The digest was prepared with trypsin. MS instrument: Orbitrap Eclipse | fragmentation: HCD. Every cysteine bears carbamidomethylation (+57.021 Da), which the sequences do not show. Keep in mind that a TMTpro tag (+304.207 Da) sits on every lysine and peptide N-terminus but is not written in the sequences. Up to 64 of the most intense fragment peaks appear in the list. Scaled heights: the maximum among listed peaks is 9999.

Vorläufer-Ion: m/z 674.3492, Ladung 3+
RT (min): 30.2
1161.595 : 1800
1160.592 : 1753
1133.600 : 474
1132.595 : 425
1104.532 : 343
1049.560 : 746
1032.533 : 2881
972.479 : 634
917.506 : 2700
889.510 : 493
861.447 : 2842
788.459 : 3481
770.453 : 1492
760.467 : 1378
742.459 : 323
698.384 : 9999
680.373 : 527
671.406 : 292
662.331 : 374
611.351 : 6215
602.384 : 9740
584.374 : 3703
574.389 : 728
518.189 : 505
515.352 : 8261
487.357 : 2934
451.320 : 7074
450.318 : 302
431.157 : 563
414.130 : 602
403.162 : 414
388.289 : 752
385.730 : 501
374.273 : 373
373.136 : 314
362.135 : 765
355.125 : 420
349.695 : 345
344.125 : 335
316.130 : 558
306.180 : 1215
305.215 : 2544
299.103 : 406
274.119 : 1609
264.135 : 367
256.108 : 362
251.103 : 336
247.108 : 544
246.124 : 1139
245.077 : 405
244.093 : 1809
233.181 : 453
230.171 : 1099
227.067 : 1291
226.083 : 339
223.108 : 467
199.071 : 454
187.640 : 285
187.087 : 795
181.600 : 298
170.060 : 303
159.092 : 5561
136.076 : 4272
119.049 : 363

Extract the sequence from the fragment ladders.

Precursor (3+) at m/z 674.3492: neutral mass 2020.026 Da.

Here is the y series, read from the C-terminus and starting from water plus a proton (19.018):
y1 451.320: +432.302 = K(+304.21)
y2 611.351: +160.031 = C(+57.02)
y3 698.384: +87.033 = S
y4 861.447: +163.063 = Y
y6 1104.532: +243.085 = a gap that fits D + Q, or E + N, or G + W (order open)
Step from the last y ion to MH+: 916.50 = a gap that this step does not resolve

b series from the N-terminal end, starting value H+ (1.007):
b2 515.352: +514.345 = a gap that fits L/I + P, after taking off the terminal +304.21 (order open)
b3 602.384: +87.032 = S
b4 788.459: +186.075 = W
b5 917.506: +129.047 = E
b6 1032.533: +115.027 = D
b7 1160.592: +128.059 = Q

So far the sequence reads <gap 514.345>SWEDQYSCK, with masses in place of the unread parts.

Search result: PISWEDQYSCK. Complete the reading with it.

514.345: [TMTpro]-PI, 514.344 by calculation
The whole peptide comes to 2020.022 Da, against 2020.026 measured.

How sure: confident, 99%
Interpreted peaks: 136.076 is immonium Y, 159.092 is immonium W, 223.108 is int. YS-CO, 227.067 is int. ED-H2O, 244.093 is int. DQ, 245.077 is int. ED, 246.124 is int. SW-CO, 251.103 is int. YS, 256.108 is int. SW-H2O, 274.119 is int. SW, 305.215 is cleaved tag, 306.180 is y2²⁺, 316.130 is int. WE, 349.695 is y3²⁺, 355.125 is int. EDQ-H2O, 373.136 is int. EDQ, 374.273 is a1, 403.162 is int. SWE, 431.157 is int. WED, 451.320 is y1, 487.357 is a2, 515.352 is b2, 518.189 is int. SWED, 574.389 is a3, 584.374 is b3-H2O, 602.384 is b3, 611.351 is y2, 680.373 is y3-H2O, 698.384 is y3, 760.467 is a4, 770.453 is b4-H2O, 788.459 is b4, 861.447 is y4, 889.510 is a5, 917.506 is b5, 972.479 is y5-NH3, 1032.533 is b6, 1104.532 is y6, 1132.595 is a7, 1133.600 is a7+i, 1160.592 is b7, 1161.595 is b7+i